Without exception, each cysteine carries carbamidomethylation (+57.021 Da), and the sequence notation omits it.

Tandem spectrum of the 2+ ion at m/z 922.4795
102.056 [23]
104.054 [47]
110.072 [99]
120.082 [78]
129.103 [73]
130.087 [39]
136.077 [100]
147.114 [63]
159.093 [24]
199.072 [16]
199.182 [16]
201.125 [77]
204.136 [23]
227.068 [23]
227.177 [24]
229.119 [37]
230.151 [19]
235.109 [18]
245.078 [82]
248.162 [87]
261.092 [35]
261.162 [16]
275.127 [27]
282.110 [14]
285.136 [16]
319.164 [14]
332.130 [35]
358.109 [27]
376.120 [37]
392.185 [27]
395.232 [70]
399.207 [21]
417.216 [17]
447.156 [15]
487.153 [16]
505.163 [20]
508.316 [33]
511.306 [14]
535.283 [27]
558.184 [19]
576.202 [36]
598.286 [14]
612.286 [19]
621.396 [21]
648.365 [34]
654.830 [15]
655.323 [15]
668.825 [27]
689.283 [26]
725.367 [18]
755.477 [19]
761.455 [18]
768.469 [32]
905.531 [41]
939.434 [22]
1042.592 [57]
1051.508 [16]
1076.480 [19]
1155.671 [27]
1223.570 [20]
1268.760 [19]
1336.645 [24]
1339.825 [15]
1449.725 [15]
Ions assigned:
a1 102.06
immonium M 104.05
immonium H 110.07
immonium F 120.08
y1-H2O 129.10
y1-NH3 130.09
y1 147.11
internal LI-CO 199.18
b2-H2O 227.07
internal LI 227.18
y2-H2O 230.15
b2 245.08
y2 248.16
internal ME 261.09
internal FL 261.16
internal HH 275.13
internal HF 285.14
internal MEA 332.13
b3-H2O 358.11
b3 376.12
y3 395.23
internal DMEA 447.16
b4-H2O 487.15
b4 505.16
y4 508.32
internal HFLL 511.31
internal IHHF 535.28
b5-H2O 558.18
b5 576.20
b10++ 612.29
y5 621.40
b11++ 668.83
b6 689.28
b12++ 725.37
y6 768.47
y7 905.53
b8 939.43
y8 1042.59
b9 1076.48
y9 1155.67
b10 1223.57
y10 1268.76
b11 1336.65
b12 1449.73
Sequence: EDMEALIHHFLLFTK (prob. 99%)
Modified residues: none
Molecular formula: C86H130N20O23S
Mass error: +5.7 ppm
Bonds covered: 13 of 14
Protein: Nuc2p (NUC2, Q5AH07)
Precursor neutral mass: 1842.944 Da

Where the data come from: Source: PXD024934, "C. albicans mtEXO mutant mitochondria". The biological source of the sample is Candida albicans. Experimental condition: material: isolated mitochondria; extract: FASP trypsin digest. The digesting enzyme was trypsin. Note that the data were acquired on LTQ Orbitrap Elite with HCD fragmentation.